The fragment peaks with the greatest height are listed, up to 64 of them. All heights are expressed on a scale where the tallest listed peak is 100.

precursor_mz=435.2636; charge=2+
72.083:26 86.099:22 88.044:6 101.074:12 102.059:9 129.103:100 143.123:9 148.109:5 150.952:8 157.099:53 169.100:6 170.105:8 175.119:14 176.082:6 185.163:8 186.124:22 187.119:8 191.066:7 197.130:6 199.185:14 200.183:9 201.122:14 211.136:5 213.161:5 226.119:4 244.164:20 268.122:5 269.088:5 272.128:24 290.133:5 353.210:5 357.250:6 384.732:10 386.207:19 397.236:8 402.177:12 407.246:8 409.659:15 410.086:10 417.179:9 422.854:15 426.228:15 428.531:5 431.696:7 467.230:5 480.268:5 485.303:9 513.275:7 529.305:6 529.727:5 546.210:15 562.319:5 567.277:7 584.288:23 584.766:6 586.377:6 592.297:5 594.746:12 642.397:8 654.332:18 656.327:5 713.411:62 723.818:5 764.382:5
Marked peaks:
m/z 244.164: y2
m/z 357.250: y3
m/z 485.303: y4
m/z 713.411: y6
m/z 157.099: b2
m/z 272.128: b3
m/z 513.275: b5
m/z 129.103: a2
m/z 72.083: immonium V
m/z 86.099: immonium L/I
Peptide candidates:
* GVDLQLPK - 90%
Formula: C39H68N10O12
Calculated mass: 868.5018 Da
Share of listed intensity explained: 41%
Backbone bonds with an ion: 5 of 7
From protein: Dimethyl sulfoxide reductase (dmsA, I3R6N6)
Location: 662-669
Protein's organism: Haloferax mediterranei
Order not fixed by the main ion series: G1-V2, P7-K8

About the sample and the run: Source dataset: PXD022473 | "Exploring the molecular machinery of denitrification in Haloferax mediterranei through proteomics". The sample under study is from Haloferax mediterranei ATCC 33500. Recorded for this sample: strain: R-4 (ATCC 33500); material: membrane fraction (detergent micelles); genotype: wild type; treatment: anaerobic with 50 mM nitrate (denitrifying); time: 6 days anaerobic incubation; medium: 20% salt water with 0.5% yeast extract; extract: Triton X-100 solubilised membrane proteins; method: reversed-phase peptide LC, positive ESI QTOF, Auto MS/MS. Peptides were generated by digestion with trypsin. For these spectra the fragmentation method was CID.